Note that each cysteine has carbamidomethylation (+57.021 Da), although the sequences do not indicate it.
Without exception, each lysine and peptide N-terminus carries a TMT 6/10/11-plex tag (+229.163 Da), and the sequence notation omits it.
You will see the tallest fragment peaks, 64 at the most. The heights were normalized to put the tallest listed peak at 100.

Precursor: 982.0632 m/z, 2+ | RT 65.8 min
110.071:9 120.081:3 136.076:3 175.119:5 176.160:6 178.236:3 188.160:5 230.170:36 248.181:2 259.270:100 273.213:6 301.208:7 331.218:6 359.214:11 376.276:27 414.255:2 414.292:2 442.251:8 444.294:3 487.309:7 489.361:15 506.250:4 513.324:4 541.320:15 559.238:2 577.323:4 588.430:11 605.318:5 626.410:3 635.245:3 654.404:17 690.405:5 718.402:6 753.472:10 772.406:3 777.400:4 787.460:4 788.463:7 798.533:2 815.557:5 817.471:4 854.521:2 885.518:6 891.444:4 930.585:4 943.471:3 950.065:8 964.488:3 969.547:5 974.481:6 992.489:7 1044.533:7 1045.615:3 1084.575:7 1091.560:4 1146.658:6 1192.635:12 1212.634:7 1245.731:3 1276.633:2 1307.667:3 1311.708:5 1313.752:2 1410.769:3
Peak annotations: whole tag 230.170; a1+ 331.218; b1+ 359.214; y1+ 376.276; b2-CH4SO+ 442.251; y2+ 489.361; b2+ 506.250; b3-CH4SO+ 541.320; a3+ 577.323; y3+ 588.430; b3+ 605.318; b4-CH4SO+ 654.404; a4+ 690.405; b4+ 718.402; b5-CH4SO+ 753.472; y5-NH3+ 798.533; y5+ 815.557; b5+ 817.471; b6-CH4SO+ 854.521; y6+ 930.585; p-CH4SO++ 950.065; b7-CH4SO+ 969.547; y7+ 1045.615; b8-CH4SO+ 1084.575; y8+ 1146.658; b9-CH4SO+ 1212.634; y9+ 1245.731; b9+ 1276.633; b10-CH4SO+ 1311.708; b11-CH4SO+ 1410.769
Putative IDs:
  EM(+15.99)VIVTDDQVVIK [very high]
Elemental formula: C81[13C]8H153N17[15N]2O27S
Theoretical neutral mass: 1962.1113 Da
Precursor mass error: +0.3 ppm
Explained intensity: 50%
Backbone bonds with an ion: 12 of 12
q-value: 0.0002
From protein: Glutamine--fructose-6-phosphate aminotransferase [isomerizing] (glmS, P0CI73)
Residues: 210-222
Measured neutral mass: 1962.112 Da
Order not fixed by the main ion series: none
Looks chimeric with: AINEDGNVTTFEAVVR (2+, m/z 982.52): y1+ 175.119; b2+ 414.292; y4+ 444.294; b5+ 772.406; b7+ 943.471; y11+ 1192.635; y12+ 1307.667

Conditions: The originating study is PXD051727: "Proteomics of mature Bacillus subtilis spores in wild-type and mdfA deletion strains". Taxon: Bacillus subtilis PY79. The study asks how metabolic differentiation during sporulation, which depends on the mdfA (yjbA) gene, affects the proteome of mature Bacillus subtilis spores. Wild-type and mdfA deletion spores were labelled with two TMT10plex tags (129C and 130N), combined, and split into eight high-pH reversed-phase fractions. Sample details: strain: PY79; material: mature spores; extract: high pH reversed-phase peptide fraction; fraction: 2. Digestion protease: trypsin. Source instrument: Orbitrap Fusion.